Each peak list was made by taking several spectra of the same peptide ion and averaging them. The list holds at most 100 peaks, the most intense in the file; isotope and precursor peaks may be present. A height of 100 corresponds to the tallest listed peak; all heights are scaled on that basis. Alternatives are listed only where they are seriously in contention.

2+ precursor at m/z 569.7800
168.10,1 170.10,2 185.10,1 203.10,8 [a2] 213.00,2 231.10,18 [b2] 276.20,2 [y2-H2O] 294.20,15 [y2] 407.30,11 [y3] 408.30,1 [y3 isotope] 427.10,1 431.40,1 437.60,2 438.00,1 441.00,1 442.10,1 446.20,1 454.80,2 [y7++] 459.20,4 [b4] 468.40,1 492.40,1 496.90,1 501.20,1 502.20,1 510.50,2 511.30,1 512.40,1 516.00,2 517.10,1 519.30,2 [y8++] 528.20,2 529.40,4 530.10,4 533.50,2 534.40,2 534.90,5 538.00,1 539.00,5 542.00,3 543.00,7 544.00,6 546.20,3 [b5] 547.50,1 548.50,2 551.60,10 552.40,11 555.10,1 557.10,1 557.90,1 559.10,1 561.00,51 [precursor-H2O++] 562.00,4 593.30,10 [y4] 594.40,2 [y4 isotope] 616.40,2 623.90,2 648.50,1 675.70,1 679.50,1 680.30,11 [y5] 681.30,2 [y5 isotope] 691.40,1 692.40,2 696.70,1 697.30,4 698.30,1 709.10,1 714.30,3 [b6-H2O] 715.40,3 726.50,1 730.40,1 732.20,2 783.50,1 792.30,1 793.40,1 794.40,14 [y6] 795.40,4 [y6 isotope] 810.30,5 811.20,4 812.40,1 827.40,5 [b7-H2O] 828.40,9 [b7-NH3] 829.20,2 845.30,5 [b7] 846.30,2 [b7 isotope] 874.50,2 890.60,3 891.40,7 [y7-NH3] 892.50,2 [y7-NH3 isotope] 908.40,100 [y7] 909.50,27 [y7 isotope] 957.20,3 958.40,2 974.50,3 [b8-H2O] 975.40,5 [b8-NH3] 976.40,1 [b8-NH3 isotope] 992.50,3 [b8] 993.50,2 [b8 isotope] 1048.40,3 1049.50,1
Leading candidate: TENNSWIFK - confident
PTMs: none | Molecular formula: C52H75N13O16 | Monoisotopic mass: 1137.5455 Da | Explained intensity: 69% | Bond coverage: 8 of 8 | Source protein: Acetyl-CoA carboxylase (cut6, P78820) | Residues: 1500-1508 | Residues the ladder does not order: none

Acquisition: The sample material stems from Schizosaccharomyces pombe. Peptides were fragmented with CID. Expect fragment mass errors of up to 0.5 m/z.